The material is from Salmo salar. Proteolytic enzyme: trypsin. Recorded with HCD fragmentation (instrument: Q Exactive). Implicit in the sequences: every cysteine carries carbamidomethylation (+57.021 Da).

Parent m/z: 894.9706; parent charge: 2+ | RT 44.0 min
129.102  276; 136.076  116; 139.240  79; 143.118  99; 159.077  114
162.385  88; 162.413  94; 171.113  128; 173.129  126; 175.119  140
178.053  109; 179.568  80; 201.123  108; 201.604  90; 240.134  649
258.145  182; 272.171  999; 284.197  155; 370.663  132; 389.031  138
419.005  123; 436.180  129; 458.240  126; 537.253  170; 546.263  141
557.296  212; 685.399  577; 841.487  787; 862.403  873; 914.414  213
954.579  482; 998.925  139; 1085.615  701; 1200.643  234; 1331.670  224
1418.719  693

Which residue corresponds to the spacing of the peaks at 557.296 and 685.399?
The residue mass of lysine (K) is 128.095, which matches the gap of 128.103.

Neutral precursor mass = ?
It is 1787.927 Da, since (m/z − 1.00728) × 2 gives that value.

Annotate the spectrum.
| m/z | ion |
|---|---|
| 272.171 | y(2) |
| 841.487 | y(8) |
| 1085.615 | y(10) |
| 1418.719 | y(13) |
| 240.134 | b(3)-H2O |
| 685.399 | y(6) |
| 954.579 | y(9) |
| 1200.643 | y(11) |
| 1331.670 | y(12) |
| 557.296 | y(5) |
| 258.145 | b(3) |
| 175.119 | y(1) |
| 171.113 | internal-LG |
| 458.240 | y(4) |
| 173.129 | internal-TV-CO |
| 159.077 | b(2) |
| 201.123 | internal-TV |
| 143.118 | internal-LG-CO |

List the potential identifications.
* GTVLSMDMLGVKVGEPR, 99%

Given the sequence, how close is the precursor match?
Calculation gives m/z 894.9710, hence an error of -0.4 ppm.